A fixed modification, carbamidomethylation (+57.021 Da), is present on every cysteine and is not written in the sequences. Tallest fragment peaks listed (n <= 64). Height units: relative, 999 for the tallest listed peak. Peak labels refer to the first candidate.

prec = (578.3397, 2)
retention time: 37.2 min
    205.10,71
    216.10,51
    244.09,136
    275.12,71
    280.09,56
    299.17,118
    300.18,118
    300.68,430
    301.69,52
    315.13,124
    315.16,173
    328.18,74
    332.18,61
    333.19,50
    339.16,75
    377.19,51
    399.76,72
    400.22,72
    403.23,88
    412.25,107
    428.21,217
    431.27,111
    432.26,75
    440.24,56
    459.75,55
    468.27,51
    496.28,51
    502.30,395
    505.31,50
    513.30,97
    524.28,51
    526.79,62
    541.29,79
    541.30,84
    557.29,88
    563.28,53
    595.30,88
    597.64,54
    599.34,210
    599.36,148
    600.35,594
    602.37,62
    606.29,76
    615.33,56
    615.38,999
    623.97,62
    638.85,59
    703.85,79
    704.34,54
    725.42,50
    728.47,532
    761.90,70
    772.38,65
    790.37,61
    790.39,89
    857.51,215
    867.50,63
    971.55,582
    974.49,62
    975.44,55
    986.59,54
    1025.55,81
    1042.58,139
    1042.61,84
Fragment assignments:
b(3) 299.17
internal ANE 315.13
y(3)-NH3 315.16
a(4) 400.22
b(4) 428.21
y(4) 431.27
y(5) 502.30
a(5) 513.30
b(5)-NH3 524.28
b(5) 541.29
y(6) 615.38
b(7) 725.42
y(7) 728.47
y(8) 857.51
y(9) 971.55
y(10)-NH3 1025.55
y(10) 1042.58
Match: IANELLAVQGK
Confidence in the match: very strong
Elemental formula: C51H90N14O16
Mass error: -0.9 ppm
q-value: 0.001
Protein: Isocitrate dehydrogenase (NADP(+)) (NEF87_000071, A0ABY6HMJ4)
Protein positions: 702-712
Taxon: Candidatus Lokiarchaeum
Precursor neutral mass: 1154.665 Da
Order not fixed by the main ion series: V8-K11

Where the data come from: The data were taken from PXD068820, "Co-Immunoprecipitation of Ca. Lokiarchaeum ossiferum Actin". The sample originates from Candidatus Lokiarchaeum ossiferum. Recorded for this sample: material: formaldehyde-crosslinked cell lysate; treatment: IgG beads (control); extract: immunoprecipitation, on-bead digest. The digestion used trypsin. Note that the instrument was timsTOF HT.